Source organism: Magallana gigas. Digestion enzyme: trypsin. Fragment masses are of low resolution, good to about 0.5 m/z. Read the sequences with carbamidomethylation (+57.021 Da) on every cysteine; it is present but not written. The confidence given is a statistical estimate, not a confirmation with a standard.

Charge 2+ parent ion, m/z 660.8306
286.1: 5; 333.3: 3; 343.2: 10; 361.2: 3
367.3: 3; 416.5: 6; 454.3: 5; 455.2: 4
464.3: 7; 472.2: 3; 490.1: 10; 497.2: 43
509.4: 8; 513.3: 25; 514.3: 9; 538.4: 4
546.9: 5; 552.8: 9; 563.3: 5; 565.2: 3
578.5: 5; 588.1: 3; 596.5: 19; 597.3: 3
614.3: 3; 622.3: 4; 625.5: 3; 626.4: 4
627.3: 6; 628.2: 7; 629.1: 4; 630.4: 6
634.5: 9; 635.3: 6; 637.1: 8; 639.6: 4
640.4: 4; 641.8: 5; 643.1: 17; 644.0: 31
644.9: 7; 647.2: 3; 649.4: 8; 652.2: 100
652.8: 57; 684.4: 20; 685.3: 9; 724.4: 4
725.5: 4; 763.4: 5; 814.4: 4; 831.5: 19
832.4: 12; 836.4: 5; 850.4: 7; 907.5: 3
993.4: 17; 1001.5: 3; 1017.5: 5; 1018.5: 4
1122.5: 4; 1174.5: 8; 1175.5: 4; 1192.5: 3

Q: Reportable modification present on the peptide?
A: Yes, report acetylation on the N-terminus.

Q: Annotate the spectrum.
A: b3-H2O+ = 286.1, b4-H2O+ or y6++ = 343.2, b4+ = 361.2, b5-H2O+ = 472.2, b5+ = 490.1, y4+ = 513.3, y4+ isotope = 514.3, y10++ = 552.8, y11++ = 596.5, y5+ = 627.3, b6+ = 637.1, parent-H2O++ = 652.2, parent-NH3++ = 652.8, y6+ = 684.4, y6+ isotope = 685.3, y7-NH3+ = 814.4, y7+ = 831.5, y7+ isotope = 832.4, b10-NH3+ = 1001.5, y9+ = 1017.5

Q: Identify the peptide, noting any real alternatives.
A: (ac)-SSSGEFGNPLRK
Reliability: 99%

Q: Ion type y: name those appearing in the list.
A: y4, y5, y6, y7, y9, y10 and y11.

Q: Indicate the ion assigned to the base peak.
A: You are looking at parent-H2O++ at m/z 652.2, which corresponds to the whole peptide after loss of water.

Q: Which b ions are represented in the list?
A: b4, b5 and b6.